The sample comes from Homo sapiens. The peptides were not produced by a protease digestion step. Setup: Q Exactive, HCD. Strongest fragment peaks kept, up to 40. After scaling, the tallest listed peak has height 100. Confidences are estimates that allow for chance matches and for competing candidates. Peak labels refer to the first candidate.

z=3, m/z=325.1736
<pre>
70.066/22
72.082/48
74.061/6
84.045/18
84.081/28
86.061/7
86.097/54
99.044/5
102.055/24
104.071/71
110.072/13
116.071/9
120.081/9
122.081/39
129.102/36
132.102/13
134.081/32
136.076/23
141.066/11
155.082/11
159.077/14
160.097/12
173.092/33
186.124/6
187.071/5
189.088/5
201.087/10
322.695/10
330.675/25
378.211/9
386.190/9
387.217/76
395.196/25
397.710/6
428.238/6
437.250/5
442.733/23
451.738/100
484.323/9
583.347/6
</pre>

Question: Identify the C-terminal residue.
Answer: Alanine (A)

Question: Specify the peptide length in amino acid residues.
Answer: 8 residues.

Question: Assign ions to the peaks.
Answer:
| m/z | ion |
|---|---|
| 84.045 | immonium E-H2O |
| 86.097 | immonium L/I |
| 102.055 | immonium E |
| 173.092 | a2 |
| 201.087 | b2 |
| 322.695 | y5++ |
| 378.211 | y6-H2O++ |
| 386.190 | b6++ |
| 387.217 | y6++ |
| 442.733 | b7++ |
| 451.738 | y7++ |

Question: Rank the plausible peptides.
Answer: AEERERLA
Confidence: secure
Also possible: none found

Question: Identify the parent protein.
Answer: Plectin (PLEC, Q15149), residues 1493 to 1500.

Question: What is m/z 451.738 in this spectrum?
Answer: Ion y7++ is the peak at m/z 451.738: the last 7 residues (EERERLA), charge 2+.

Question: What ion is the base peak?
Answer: That peak, m/z 451.738, is y7++: the last 7 residues (EERERLA), charge 2+.